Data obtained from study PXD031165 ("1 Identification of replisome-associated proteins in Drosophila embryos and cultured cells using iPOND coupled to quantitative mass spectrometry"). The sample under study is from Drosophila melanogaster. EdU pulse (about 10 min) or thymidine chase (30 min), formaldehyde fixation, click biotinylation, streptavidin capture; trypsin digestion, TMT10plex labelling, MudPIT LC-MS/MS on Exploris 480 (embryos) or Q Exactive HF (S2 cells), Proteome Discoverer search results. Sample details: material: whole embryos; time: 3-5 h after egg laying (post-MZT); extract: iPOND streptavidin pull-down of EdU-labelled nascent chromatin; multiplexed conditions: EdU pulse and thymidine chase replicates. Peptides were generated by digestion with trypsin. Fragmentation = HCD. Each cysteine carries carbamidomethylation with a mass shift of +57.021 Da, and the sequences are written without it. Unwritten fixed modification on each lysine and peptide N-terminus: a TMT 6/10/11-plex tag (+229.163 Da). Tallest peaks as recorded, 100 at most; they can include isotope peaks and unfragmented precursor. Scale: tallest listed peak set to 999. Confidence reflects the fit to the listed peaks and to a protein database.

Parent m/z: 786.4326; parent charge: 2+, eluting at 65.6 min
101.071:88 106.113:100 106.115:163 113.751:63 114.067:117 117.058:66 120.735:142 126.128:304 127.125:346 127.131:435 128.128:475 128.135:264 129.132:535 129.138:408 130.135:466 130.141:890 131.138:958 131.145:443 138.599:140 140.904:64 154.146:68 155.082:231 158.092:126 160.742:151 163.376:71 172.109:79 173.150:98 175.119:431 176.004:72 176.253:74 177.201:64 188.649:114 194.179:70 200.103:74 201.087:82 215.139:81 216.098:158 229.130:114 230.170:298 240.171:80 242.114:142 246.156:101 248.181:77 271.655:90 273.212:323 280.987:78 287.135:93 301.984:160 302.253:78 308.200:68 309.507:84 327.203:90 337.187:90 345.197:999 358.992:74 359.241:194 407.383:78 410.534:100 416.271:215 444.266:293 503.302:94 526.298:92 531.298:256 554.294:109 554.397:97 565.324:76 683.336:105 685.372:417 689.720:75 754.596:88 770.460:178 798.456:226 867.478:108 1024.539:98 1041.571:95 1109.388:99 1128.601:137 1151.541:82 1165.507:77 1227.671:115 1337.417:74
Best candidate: DVSPGISQAEIAR (tentative); else DVSPGLSQAEIAR (tentative)
Leucine and isoleucine cannot be told apart here.
Neutral mass: 1570.851 Da
Annotation for the first candidate: 101.071 Q immonium; 126.128 reporter ion; 127.125 reporter ion; 127.131 reporter ion; 128.128 reporter ion; 128.135 reporter ion; 129.132 reporter ion; 129.138 reporter ion; 130.135 reporter ion; 130.141 reporter ion; 131.138 reporter ion; 131.145 reporter ion; 155.082 int. PG; 158.092 y1-NH3; 172.109 int. QA-CO; 175.119 y1; 200.103 int. QA; 201.087 int. AE; 216.098 int. SQ; 229.130 y2-NH3; 230.170 tag ion; 242.114 int. SPG; 246.156 y2; 287.135 int. SQA; 345.197 b1; 359.241 y3; 416.271 a2; 444.266 b2; 503.302 a3; 531.298 b3; 554.294 int. PGISQA; 685.372 b5; 770.460 a6; 798.456 b6; 867.478 b7-H2O; 1024.539 y10-NH3; 1041.571 y10; 1128.601 y11; 1227.671 y12